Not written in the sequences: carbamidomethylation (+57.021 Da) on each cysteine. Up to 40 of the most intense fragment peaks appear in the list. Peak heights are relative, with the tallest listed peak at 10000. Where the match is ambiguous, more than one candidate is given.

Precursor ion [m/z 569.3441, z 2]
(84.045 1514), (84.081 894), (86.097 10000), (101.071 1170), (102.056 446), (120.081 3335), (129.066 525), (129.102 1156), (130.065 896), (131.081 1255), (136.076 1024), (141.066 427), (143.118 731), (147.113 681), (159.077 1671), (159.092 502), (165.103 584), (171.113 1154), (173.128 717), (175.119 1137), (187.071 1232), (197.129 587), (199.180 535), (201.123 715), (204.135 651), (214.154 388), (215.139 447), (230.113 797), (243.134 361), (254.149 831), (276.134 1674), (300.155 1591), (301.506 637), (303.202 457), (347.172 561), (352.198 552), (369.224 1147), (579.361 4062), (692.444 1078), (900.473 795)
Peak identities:
y1 +R: 175.12
y3 +PP: 369.22
y5 +PL: 579.36
y6 +L: 692.44
b2 +VA: 171.11
y3-NH3: 352.20
a2: 143.12
internal FQ: 276.13
internal AFQ: 347.17
imm. Q-NH3: 84.05
imm. L/I: 86.10
imm. Q: 101.07
imm. F: 120.08
Possible sequences:
* VAFQLPLPPR, 0.99
Molecular formula: C55H88N14O12 | Explained intensity: 57% | Cleavages seen: 5 of 9 | Protein match: PQQ-binding-like beta-propeller repeat protein (OGH68_14535, A0ABY6I6F1) | Protein's organism: Streptomyces peucetius | Measured neutral mass: 1136.674 Da

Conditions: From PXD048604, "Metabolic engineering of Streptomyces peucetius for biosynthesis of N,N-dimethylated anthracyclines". The sample was obtained from Streptomyces peucetius subsp. caesius. Proteins were digested with trypsin. The mass spectrometer used was Q Exactive HF, with HCD as the fragmentation method.